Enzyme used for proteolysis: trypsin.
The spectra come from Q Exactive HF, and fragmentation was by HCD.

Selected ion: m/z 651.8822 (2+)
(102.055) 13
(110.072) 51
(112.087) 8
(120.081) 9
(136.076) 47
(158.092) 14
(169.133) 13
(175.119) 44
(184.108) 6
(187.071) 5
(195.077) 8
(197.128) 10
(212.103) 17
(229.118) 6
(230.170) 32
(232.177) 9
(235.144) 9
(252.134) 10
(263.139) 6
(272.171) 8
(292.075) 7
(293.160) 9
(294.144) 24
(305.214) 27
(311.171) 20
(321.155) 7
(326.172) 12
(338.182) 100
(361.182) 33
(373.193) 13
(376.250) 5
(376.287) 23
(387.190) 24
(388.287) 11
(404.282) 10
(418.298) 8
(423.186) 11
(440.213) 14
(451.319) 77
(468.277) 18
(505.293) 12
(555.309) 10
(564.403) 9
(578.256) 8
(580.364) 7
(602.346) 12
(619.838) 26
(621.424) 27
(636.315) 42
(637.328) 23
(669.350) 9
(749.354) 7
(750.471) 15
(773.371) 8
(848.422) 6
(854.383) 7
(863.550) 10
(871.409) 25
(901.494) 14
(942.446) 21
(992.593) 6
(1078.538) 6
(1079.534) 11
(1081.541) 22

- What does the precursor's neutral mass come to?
  That works out to 1301.750 Da: (m/z − 1.00728) × 2.

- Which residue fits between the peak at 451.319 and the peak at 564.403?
  The spacing of 113.084 matches leucine or isoleucine (L/I), whose residue mass is 113.084.

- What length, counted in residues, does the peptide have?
  Residue count: 9.

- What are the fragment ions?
  451.319 -> y1 +K(+304.21), 564.403 -> y2 +I, 621.424 -> y3 +G, 750.471 -> y4 +E, 863.550 -> y5 +L, 992.593 -> y6 +E, 212.103 -> b2 +NP, 311.171 -> b3 +V, 440.213 -> b4 +E, 195.077 -> b2-NH3, 293.160 -> b3-H2O, 294.144 -> b3-NH3, 423.186 -> b4-NH3, 184.108 -> a2, 326.172 -> internal PVE, 102.055 -> imm E, 305.214 -> cleaved tag

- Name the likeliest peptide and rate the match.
  NPVELEGIK(+304.21)
Reliability: very high

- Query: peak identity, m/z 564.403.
  m/z 564.403 represents y2, namely the last 2 residues (IK), charge 1+.